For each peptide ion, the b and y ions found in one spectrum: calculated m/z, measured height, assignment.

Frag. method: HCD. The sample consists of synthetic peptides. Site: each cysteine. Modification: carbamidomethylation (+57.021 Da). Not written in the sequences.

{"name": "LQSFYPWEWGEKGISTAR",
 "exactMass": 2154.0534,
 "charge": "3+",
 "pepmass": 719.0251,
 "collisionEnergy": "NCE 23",
 "mass_to_charge": [1104.580, 1021.492, 957.463, 918.500, 913.947, 840.412, 758.881, 710.354, 639.314, 617.315, 604.341, 552.793, 476.250, 329.182, 242.150],
 "height": [10, 20, 999, 10, 140, 220, 460, 20, 30, 10, 20, 30, 10, 70, 390],
 "label": ["y10", "y17 2+", "y16 2+", "y9", "y15 2+", "y14 2+", "y13 2+", "y12 2+", "b5", "y11 2+", "y6", "y10 2+", "b4", "b3", "b2"]}

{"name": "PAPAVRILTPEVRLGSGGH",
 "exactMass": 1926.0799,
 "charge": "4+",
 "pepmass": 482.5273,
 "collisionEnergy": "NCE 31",
 "mass_to_charge": [610.683, 587.004, 573.338, 572.337, 554.653, 530.974, 504.765, 391.717, 213.098, 169.097, 156.077],
 "height": [200, 999, 10, 30, 60, 20, 60, 180, 10, 150, 160],
 "label": ["y18 3+", "y17 3+", "b11 2+", "b17 3+", "y16 3+", "y15 3+", "y10 2+", "y8 2+", "y2", "b2", "y1"]}

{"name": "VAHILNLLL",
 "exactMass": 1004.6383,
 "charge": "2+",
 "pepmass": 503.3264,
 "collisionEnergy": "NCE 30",
 "mass_to_charge": [874.551, 761.467, 648.383, 534.340, 421.256, 381.237, 324.695, 308.172, 245.186, 132.102],
 "height": [100, 999, 500, 100, 120, 50, 60, 90, 130, 210],
 "label": ["b8", "b7", "b6", "b5", "b4", "b7 2+", "b6 2+", "b3", "y2", "y1"]}

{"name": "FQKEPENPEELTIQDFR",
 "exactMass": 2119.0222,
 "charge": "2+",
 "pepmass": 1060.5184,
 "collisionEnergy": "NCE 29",
 "mass_to_charge": [1844.902, 1798.849, 1716.807, 1683.822, 1587.765, 1361.670, 1247.627, 1228.548, 1021.531, 922.955, 892.489, 873.410, 794.386, 779.405, 759.367, 678.357, 565.273, 533.272, 437.214, 404.229, 322.187, 276.134, 175.119],
 "height": [60, 90, 180, 30, 999, 160, 500, 40, 50, 300, 60, 60, 150, 110, 50, 40, 100, 659, 40, 80, 270, 220, 50],
 "label": ["y15", "b15", "y14", "b14", "y13", "y11", "y10", "b10", "y8", "y15 2+", "y7", "b7", "y13 2+", "y6", "b6", "y5", "y4", "b4", "y3", "b3", "y2", "b2", "y1"]}

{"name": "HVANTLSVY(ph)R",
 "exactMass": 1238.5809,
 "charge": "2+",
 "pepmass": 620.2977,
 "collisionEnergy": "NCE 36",
 "mass_to_charge": [1102.529, 1003.461, 932.424, 818.381, 717.333, 604.249, 523.262, 517.217, 422.215, 418.149, 308.172, 237.135, 175.119],
 "height": [240, 999, 160, 140, 140, 180, 20, 40, 20, 40, 50, 619, 140],
 "label": ["y9", "y8", "y7", "y6", "y5", "y4", "b5", "y3", "b4", "y2", "b3", "b2", "y1"]}

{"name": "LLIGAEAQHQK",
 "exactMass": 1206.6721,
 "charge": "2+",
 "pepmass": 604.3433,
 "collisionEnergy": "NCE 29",
 "mass_to_charge": [1061.574, 981.511, 933.515, 868.427, 811.406, 740.369, 668.398, 611.326, 547.801, 540.289, 491.259, 434.717, 412.230, 406.206, 397.281, 370.688, 340.259, 275.171, 227.175, 147.113],
 "height": [30, 649, 30, 999, 160, 180, 20, 140, 120, 40, 619, 200, 140, 40, 30, 20, 20, 50, 639, 100],
 "label": ["b10", "y9", "b9", "y8", "y7", "y6", "b7", "y5", "y10 2+", "y4", "y9 2+", "y8 2+", "y3", "y7 2+", "b4", "y6 2+", "b3", "y2", "b2", "y1"]}

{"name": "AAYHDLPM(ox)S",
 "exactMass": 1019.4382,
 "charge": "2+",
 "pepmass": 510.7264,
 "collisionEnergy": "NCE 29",
 "mass_to_charge": [915.403, 878.371, 768.367, 671.315, 558.231, 458.205, 443.204, 384.687, 350.138, 336.161, 253.085, 143.081, 106.050],
 "height": [70, 30, 80, 999, 260, 70, 60, 490, 420, 50, 150, 40, 60],
 "label": ["b8", "y7", "b7", "b6", "b5", "b8 2+", "b4", "b7 2+", "y3", "b6 2+", "y2", "b2", "y1"]}

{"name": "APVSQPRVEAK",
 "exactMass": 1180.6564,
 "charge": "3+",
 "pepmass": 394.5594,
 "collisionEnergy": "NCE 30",
 "mass_to_charge": [1013.574, 964.521, 914.505, 827.473, 699.415, 555.817, 507.291, 483.256, 482.764, 457.756, 446.261, 414.240, 350.211, 218.150, 169.097, 147.113],
 "height": [70, 20, 350, 110, 739, 230, 889, 50, 60, 999, 20, 70, 90, 450, 260, 240],
 "label": ["y9", "b9", "y8", "y7", "y6", "y10 2+", "y9 2+", "b5", "b9 2+", "y8 2+", "y4", "y7 2+", "y6 2+", "y2", "b2", "y1"]}